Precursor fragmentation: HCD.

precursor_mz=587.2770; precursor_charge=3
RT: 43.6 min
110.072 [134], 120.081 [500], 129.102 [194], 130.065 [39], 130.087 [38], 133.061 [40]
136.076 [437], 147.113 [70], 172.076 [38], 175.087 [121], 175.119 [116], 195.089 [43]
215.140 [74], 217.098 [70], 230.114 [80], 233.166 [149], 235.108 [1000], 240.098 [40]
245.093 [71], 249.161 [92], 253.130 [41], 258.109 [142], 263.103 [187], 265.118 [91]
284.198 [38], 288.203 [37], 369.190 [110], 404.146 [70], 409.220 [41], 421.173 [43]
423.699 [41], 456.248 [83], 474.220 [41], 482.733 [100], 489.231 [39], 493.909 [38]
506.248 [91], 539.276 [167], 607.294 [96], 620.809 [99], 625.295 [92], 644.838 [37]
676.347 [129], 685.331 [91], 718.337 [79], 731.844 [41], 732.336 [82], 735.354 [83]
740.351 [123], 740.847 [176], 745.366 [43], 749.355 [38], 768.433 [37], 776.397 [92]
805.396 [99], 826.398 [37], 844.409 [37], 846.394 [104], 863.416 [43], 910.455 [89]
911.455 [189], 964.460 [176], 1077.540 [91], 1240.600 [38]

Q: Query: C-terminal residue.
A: Asparagine [N].

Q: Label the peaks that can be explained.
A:
mz,ion
133.061,y1
369.190,y3
506.248,y4
607.294,y5
735.354,y6
863.416,y7
964.460,y8
482.733,y8(2+)
1077.540,y9
539.276,y9(2+)
1240.600,y10
620.809,y10(2+)
685.331,y11(2+)
749.355,y12(2+)
263.103,b2
846.394,y7-NH3
423.699,y7-NH3(2+)
474.220,y8-NH3(2+)
740.351,y12-H2O(2+)
740.847,y12-NH3(2+)
245.093,b2-H2O
235.108,a2
215.140,int LT
230.114,int TQ
240.098,int QE-H2O
258.109,int QE
421.173,int QEY
110.072,immonium H
120.081,immonium F
136.076,immonium Y

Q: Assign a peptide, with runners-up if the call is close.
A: DFQEYLTQQTHHVN
Confidence: 0.99

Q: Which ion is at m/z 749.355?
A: m/z 749.355: y12(2+), the last 12 residues (QEYLTQQTHHVN), charge 2+.